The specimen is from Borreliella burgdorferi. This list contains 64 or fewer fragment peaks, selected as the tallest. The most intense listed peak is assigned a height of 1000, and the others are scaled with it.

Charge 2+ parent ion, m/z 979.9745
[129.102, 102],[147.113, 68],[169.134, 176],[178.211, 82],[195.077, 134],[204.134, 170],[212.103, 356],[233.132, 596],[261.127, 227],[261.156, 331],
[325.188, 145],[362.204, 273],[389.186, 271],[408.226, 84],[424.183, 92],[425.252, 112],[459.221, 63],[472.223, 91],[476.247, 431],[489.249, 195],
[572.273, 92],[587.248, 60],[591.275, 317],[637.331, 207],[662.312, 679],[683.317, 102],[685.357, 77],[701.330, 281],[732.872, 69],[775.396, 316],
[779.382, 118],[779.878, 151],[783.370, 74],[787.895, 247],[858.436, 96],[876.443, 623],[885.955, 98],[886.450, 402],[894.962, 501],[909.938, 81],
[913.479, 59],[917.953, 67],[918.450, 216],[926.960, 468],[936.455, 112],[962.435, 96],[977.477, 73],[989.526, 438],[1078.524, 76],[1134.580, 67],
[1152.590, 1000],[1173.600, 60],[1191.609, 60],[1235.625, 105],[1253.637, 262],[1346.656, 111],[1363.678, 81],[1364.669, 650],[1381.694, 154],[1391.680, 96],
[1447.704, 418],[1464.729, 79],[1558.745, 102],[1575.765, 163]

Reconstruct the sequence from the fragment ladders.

Neutral mass 1957.934 Da (precursor m/z 979.9745, 2+).

Start at 19.018 (water plus a proton) and follow the y series from the C-terminus:
y1 147.113: +128.095 = K
y2 204.134: +57.021 = G
y3 261.156: +57.022 = G
y4 362.204: +101.048 = T
y5 476.247: +114.043 = N
y6 591.275: +115.028 = D
y7 662.312: +71.037 = A
y8 775.396: +113.084 = L/I
y9 876.443: +101.047 = T
y10 989.526: +113.083 = L/I
y11 1152.590: +163.064 = Y
y12 1253.637: +101.047 = T
y13 1381.694: +128.057 = Q
The whole peptide (MH+) lies 577.25 above the last y ion, matching a gap of unknown composition

Partial sequence: [577.25 Da]QTYLTLADNTGGK. L stands for leucine or isoleucine, which have the same mass.

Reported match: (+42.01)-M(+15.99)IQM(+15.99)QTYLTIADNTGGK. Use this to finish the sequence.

577.25: (+42.01)-M(+15.99)IQM(+15.99), 577.224 by calculation
The whole peptide comes to 1957.913 Da, against 1957.934 measured.

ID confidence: highly likely
Fragment matches: 129.102 y1-H2O | 147.113 y1 | 204.134 y2 | 261.156 y3 | 362.204 y4 | 389.186 internal IQM(+15.99) | 459.221 y5-NH3 | 476.247 y5 | 591.275 y6 | 662.312 y7 | 775.396 y8 | 858.436 y9-H2O | 876.443 y9 | 989.526 y10 | 1134.580 y11-H2O | 1152.590 y11 | 1235.625 y12-H2O | 1253.637 y12 | 1363.678 y13-H2O | 1364.669 y13-NH3 | 1381.694 y13 | 1464.729 y14-CH4SO